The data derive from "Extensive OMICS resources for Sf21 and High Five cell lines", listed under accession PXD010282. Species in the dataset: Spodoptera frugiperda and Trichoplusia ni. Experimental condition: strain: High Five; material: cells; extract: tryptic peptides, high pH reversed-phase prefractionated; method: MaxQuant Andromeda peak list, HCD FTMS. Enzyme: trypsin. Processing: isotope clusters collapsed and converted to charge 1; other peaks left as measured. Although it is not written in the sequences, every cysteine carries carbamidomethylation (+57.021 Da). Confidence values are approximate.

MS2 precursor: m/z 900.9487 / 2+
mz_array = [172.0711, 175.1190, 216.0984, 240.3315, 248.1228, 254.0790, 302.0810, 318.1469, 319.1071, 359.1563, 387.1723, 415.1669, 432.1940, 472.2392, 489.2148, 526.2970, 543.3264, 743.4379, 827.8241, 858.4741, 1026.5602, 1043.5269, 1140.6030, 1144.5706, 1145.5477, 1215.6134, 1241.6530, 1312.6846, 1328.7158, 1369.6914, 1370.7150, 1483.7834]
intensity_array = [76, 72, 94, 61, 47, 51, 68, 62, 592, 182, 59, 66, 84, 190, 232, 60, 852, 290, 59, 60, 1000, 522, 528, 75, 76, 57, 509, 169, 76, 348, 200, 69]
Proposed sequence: [Carbamyl]-QM[Oxidation]LGATNPADSLPGTIR (prob. 0.90)
Mods: carbamylation on the N-terminus and oxidation on M2 | Theoretical neutral mass: 1799.8836 Da | Mass error: -0.4 ppm | Intensity explained: 75% | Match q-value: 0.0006 | Order not fixed by the main ion series: P8-A9, S11-L12, P13-I16
Annotated peaks: y10 (1026.5602), y5 (543.3264), b2 (319.1071), y11 (1140.6030), y12 (1241.6530), y14 (1369.6914), y7 (743.4379), b4 (489.2148), y13 (1312.6846), internal TN (216.0984), b3 (432.1940), b1 (172.0711), y1 (175.1190), b2-NH3 (302.0810), b3-NH3 (415.1669), internal M[Oxidation]LG (318.1469), y5-NH3 (526.2970), y8 (858.4741)